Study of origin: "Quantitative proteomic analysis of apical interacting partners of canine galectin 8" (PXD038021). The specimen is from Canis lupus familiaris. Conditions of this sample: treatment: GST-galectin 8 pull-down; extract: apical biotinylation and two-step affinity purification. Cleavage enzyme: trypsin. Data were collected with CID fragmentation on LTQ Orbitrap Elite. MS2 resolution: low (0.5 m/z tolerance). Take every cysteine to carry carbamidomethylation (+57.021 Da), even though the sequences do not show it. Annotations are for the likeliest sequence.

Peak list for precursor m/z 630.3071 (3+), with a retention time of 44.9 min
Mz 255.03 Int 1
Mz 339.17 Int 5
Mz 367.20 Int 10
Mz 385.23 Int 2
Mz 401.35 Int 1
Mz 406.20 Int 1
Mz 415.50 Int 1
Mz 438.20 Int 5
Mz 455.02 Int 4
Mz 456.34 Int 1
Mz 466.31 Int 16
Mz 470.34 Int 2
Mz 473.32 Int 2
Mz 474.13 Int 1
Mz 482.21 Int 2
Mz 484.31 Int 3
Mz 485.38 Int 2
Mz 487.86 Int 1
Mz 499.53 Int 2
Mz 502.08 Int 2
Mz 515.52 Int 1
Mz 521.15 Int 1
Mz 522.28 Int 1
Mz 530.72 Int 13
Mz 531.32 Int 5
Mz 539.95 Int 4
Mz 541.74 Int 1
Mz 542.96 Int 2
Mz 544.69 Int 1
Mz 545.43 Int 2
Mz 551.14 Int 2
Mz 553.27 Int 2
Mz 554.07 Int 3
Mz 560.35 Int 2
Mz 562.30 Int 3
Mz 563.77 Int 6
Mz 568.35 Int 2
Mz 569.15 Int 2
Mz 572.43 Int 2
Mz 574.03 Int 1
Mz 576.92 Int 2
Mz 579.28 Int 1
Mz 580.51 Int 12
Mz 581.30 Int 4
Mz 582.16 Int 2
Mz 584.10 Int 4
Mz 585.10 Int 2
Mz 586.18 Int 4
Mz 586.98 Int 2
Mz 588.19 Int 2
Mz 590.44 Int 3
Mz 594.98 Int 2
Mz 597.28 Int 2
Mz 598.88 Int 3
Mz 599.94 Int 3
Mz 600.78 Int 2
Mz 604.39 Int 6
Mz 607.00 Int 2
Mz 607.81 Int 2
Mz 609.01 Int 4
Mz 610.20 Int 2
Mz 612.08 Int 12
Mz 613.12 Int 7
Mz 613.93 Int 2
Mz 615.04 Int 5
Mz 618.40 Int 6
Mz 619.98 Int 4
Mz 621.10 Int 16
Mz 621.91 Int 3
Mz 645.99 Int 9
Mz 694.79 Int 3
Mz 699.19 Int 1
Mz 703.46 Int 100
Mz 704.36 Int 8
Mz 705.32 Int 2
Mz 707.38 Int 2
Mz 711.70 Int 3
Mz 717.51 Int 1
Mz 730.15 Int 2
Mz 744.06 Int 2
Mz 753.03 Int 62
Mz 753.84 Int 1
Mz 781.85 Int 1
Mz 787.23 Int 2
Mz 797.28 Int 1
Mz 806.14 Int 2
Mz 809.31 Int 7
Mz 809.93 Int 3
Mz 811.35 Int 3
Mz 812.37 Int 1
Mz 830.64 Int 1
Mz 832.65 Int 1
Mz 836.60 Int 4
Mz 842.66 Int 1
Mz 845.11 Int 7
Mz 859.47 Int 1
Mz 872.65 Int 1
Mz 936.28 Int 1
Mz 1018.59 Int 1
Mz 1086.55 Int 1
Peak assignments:
y12^2 703.46
y13^2 753.03
b5-H2O 466.31
y9^2 or b10^2 530.72
y10^2 580.51
b4-H2O 367.20
y11^2 645.99
y15^2 845.11
b5 484.31
Possible sequences:
1. EAALVDMVN[Deamidated]DGVEDVRR (fairly confident)
Molecular formula: C77H129N23O30S
Calculated mass: 1887.8996 Da
Intensity explained: 49%
Backbone bonds with an ion: 5 of 16
Precursor neutral mass: 1887.899 Da
Stretches of unproven order: E1-A2, A3-L4, V8-R17